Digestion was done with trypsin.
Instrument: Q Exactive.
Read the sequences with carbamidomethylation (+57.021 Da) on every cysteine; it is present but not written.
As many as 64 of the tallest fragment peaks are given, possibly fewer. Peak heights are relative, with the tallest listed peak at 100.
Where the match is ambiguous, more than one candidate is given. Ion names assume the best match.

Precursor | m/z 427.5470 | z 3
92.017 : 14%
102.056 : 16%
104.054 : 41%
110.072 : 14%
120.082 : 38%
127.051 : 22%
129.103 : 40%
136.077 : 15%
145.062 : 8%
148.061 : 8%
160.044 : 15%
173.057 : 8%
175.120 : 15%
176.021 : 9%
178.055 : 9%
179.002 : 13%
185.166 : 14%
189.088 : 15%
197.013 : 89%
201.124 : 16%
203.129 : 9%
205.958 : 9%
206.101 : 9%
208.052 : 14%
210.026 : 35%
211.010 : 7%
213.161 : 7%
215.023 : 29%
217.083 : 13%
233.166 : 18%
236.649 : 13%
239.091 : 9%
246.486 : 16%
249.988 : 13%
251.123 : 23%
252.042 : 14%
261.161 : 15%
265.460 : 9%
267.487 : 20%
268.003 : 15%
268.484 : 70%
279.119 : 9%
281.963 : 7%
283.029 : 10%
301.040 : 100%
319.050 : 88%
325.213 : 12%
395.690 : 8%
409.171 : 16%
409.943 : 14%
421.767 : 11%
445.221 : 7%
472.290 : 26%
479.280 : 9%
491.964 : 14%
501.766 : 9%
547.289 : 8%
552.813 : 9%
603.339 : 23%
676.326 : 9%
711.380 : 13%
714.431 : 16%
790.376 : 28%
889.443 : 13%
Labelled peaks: 102.056 E immonium | 104.054 M immonium | 120.082 F immonium | 129.103 y1-H2O | 251.123 a2 | 279.119 b2 | 395.690 y6^2 | 445.221 y7^2 | 501.766 y8^2 | 547.289 y4 | 676.326 y5 | 790.376 y6 | 889.443 y7
Proposed peptide: MFLVNEEDRK (0.99)
Chemical formula: C55H89N15O18S
Precursor mass error: -3.0 ppm
Bond coverage: 5 of 9
Precursor neutral mass: 1279.619 Da